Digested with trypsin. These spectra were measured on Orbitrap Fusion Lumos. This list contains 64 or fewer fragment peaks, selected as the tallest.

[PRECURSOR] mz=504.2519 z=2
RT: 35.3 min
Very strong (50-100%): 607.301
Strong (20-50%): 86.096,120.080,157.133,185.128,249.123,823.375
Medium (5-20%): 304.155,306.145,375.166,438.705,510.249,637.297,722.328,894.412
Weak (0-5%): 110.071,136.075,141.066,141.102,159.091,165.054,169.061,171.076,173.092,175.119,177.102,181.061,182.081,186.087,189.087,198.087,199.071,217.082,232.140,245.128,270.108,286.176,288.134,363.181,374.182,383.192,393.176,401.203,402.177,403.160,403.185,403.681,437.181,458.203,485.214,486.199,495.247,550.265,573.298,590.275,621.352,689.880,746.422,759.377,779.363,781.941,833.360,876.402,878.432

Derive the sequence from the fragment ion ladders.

The precursor at m/z 504.2519 with charge 2+ has a neutral mass of 1006.489 Da.

y series (read from the C-terminus; start 19.018, water plus a proton):
y1 175.119: +156.101 = R
y2 232.140: +57.021 = G
y3 363.181: +131.041 = M
y4 510.249: +147.068 = F
y5 607.301: +97.052 = P
y6 722.328: +115.027 = D
y7 823.375: +101.047 = T
y8 894.412: +71.037 = A
From: last y ion; to: whole peptide (MH+); difference: 113.08 = L/I

From a start of one proton (1.007), the b ions read from the N-terminal end:
b2 185.128: +184.121 = a gap, perhaps A + L/I
b3 286.176: +101.048 = T
b4 401.203: +115.027 = D

IATDPFMGR, calculated mass 1006.491 Da, is the peptide that was matched. These steps cannot tell L from I.

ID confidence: secure, 99%
Assignments: 86.096 immonium L/I, 120.080 immonium F, 157.133 a2, 173.092 internal-AT, 175.119 y1, 185.128 b2, 189.087 internal-TD-CO, 199.071 internal-TD-H2O, 217.082 internal-TD, 232.140 y2, 245.128 internal-PF, 286.176 b3, 304.155 y5(2+), 363.181 y3, 383.192 b4-H2O, 401.203 b4, 403.185 y7-H2O(2+), 403.681 y7-NH3(2+), 438.705 y8-H2O(2+), 495.247 p-H2O(2+), 510.249 y4, 590.275 y5-NH3, 607.301 y5, 722.328 y6, 823.375 y7, 876.402 y8-H2O, 894.412 y8